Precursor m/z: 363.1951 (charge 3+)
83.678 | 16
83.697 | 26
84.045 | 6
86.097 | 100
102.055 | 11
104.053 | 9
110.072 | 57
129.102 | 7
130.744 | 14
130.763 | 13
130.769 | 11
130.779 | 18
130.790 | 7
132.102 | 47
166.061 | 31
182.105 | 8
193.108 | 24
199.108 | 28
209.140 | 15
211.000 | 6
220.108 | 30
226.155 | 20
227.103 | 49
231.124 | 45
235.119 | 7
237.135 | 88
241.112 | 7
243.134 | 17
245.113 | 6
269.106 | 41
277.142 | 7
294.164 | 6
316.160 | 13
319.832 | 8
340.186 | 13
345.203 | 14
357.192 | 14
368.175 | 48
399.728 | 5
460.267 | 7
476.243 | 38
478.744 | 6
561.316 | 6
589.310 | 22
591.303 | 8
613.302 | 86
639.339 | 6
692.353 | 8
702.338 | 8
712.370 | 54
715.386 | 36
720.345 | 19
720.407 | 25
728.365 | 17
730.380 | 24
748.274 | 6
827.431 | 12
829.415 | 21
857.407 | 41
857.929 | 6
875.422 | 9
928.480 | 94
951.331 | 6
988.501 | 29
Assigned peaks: {"132.102": "y1 +L", "720.407": "y6", "988.501": "y8 +HM", "237.135": "b2 +VH", "368.175": "b3 +M", "730.380": "b6 +PKH", "827.431": "b7 +P", "478.744": "b8++ +E", "243.134": "y2-H2O", "340.186": "y3-H2O", "712.370": "b6-H2O", "209.140": "a2", "357.192": "precursor-H2O+++", "460.267": "internal PKHP", "589.310": "internal PKHPE", "84.045": "E-H2O immonium", "86.097": "L/I immonium", "102.055": "E immonium", "104.053": "M immonium", "110.072": "H immonium"}
Rank 1: VHMPKHPEL, probability 0.99
Chemical formula: C49H78N14O12S
Monoisotopic mass: 1086.5644 Da
Precursor error: -0.9 ppm
Matched intensity: 41%
Cleavages seen: 6 of 8
Order taken from the database: P4-H6

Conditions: In terms of species, the sample is from Homo sapiens. The sample: material: lung tumor tissue; clinical group: non-small cell lung carcinoma; extract: MHC class I immunoprecipitation (W6/32), eluted peptides. Was there a digestion step? No, the peptides were measured without protease treatment. Instrument | orbitrap.